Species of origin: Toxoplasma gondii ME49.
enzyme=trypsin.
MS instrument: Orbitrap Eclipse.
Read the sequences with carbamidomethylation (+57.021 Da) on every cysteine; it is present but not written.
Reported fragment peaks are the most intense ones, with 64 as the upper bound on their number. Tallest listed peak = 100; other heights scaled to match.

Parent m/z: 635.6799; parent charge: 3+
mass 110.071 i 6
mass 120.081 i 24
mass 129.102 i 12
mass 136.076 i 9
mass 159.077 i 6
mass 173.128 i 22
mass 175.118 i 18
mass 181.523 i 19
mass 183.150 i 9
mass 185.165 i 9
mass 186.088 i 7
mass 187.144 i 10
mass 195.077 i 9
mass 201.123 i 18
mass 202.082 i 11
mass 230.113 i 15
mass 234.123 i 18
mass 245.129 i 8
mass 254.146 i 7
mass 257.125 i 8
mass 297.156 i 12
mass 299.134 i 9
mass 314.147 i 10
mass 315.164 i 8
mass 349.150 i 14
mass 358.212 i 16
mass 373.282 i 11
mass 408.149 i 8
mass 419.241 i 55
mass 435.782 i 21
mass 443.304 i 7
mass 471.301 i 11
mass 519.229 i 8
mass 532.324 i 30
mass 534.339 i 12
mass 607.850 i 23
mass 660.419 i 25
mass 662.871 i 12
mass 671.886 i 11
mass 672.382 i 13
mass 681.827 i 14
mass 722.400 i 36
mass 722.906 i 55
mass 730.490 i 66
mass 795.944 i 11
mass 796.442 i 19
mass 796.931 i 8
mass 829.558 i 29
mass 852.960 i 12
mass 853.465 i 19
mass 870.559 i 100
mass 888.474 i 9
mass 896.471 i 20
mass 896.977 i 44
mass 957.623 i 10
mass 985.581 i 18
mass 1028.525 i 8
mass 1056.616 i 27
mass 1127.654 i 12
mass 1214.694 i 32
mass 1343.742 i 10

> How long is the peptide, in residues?
Peptide length = 17 residues.

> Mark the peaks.
175.118 y1 +R, 419.241 y3 +PF, 532.324 y4 +I, 660.419 y5 +K, 870.559 y7 +PL, 435.782 y7 2+, 985.581 y8 +D, 1056.616 y9 +A, 1127.654 y10 +A, 1214.694 y11 +S, 607.850 y11 2+, 671.886 y12 2+ +Q, 722.400 y13 2+ +T, 795.944 y14 2+ +F, 852.960 y15 2+ +N, 896.471 y16 2+ +S, 201.123 b2 +IS, 315.164 b3 +N, 662.871 y12-H2O 2+, 297.156 b3-H2O, 173.128 a2, 159.077 internal SA, 202.082 internal SN, 230.113 internal TQ, 245.129 internal PF, 349.150 internal SNF, 358.212 internal IPF, 120.081 F immonium, 672.382 y12 2+ 13C, 722.906 y13 2+ 13C, 796.442 y14 2+ 13C, 853.465 y15 2+ 13C

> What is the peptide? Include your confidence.
ISNFTQSAADPLKIPFR
Confidence in the match: 99%
Alternative assignments: n/a
Probably mixed in: ANQQVPFILIK/2 at m/z 635.88, with 186.088 b2, 314.147 b3, 373.282 y3, 730.490 y6, 829.558 y7